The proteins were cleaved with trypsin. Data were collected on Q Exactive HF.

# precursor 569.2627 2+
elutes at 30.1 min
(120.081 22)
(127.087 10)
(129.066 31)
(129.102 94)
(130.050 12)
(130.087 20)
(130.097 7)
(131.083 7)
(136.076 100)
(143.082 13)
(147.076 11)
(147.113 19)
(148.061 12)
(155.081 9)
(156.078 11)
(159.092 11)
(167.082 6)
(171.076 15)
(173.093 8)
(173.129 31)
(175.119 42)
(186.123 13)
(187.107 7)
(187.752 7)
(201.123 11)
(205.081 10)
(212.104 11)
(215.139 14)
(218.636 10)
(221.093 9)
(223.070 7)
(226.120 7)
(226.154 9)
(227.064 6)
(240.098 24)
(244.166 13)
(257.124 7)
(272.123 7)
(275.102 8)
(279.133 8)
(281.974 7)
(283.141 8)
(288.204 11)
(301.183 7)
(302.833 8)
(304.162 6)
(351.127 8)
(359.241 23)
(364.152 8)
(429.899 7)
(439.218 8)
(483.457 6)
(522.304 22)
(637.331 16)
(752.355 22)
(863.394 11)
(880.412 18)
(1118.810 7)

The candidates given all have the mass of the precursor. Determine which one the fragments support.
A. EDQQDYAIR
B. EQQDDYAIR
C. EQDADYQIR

B
How many b and y ions does each candidate match? 5 for A, 7 for B and 3 for C.

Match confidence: 99%
Assignments:
175.12 y1
288.20 y2
359.24 y3
522.30 y4
637.33 y5
752.36 y6
880.41 y7
863.39 y7-17
240.10 b2-18
136.08 immonium Y